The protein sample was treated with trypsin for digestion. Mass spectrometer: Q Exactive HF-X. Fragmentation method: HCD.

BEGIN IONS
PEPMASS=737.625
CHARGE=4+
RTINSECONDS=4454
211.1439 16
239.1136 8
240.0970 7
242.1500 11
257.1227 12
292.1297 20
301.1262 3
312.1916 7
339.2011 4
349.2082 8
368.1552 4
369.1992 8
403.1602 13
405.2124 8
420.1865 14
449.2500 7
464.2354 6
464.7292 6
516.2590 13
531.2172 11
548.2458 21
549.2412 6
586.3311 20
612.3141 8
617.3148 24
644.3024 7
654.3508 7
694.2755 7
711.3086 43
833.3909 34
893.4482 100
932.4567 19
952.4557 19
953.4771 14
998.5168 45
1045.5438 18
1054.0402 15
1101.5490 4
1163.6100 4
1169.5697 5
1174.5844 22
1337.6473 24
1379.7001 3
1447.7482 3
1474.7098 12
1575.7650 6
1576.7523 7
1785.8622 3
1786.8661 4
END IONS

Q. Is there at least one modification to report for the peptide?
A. No modification to report.

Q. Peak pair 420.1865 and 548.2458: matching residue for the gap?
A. Observed 128.0593, residue mass 128.0586, matched to glutamine (Q).

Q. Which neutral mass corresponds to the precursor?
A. 2946.471 Da, the result of (m/z minus 1.00728) times 4.

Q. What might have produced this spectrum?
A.
1) YQQQYLQPLPLTHYELVTDTFGHR: almost certain, 99%

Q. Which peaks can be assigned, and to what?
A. 211.14 = PL internal; 239.11 = TH internal; 242.15 = LQ internal; 257.12 = QQ internal; 292.13 = b2; 312.19 = PLT internal; 339.20 = LQP internal; 369.20 = y3; 403.16 = b3-NH3; 405.21 = QYL internal; 420.19 = b3; 449.25 = PLTH internal; 531.22 = b4-NH3; 548.25 = b4; 612.31 = PLTHY internal; 617.31 = y5; 694.28 = b5-NH3; 711.31 = b5; 833.39 = y7; 893.45 = y15 2+; 932.46 = y8; 952.46 = b7; 998.52 = y17 2+; 1045.54 = y9; 1054.04 = y18-NH3 2+; 1174.58 = y10; 1337.65 = y11; 1474.71 = y12; 1575.77 = y13

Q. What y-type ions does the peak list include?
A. y3, y5, y7, y8, y9, y10, y11, y12, y13, y15 and y17.

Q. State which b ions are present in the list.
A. b2, b3, b4, b5 and b7.